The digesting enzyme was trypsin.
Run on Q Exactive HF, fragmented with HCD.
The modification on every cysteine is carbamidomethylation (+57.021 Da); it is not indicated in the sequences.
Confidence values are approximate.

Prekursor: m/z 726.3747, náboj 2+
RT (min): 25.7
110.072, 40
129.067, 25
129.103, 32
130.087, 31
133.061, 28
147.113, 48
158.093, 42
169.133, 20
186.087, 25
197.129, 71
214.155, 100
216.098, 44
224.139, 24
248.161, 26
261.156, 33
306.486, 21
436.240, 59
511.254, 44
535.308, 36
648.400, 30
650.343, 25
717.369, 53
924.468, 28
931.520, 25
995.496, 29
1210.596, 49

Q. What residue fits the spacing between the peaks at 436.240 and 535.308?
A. The interval measures 99.068 and matches valine (V), residue mass 99.068.

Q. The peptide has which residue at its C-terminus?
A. Lysine, symbol K.

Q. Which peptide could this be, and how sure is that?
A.
1. QITNAM(+15.99)EIVSTTK 99%

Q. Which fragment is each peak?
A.
| m/z | ion |
|---|---|
| 147.113 | y1 |
| 248.161 | y2 |
| 436.240 | y4 |
| 535.308 | y5 |
| 648.400 | y6 |
| 924.468 | y8 |
| 995.496 | y9 |
| 1210.596 | y11 |
| 129.103 | y1-H2O |
| 130.087 | y1-NH3 |
| 224.139 | b2-H2O |
| 511.254 | b5-NH3 |
| 214.155 | a2 |
| 717.369 | parent-H2O(2+) |
| 158.093 | int(NA-CO) |
| 186.087 | int(NA) |
| 216.098 | int(TN) |

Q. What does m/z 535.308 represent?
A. At m/z 535.308: y5, corresponding to the last 5 residues (VSTTK), charge 1+.

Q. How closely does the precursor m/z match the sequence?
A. Theoretical m/z = 726.3741, thus error = +0.8 ppm.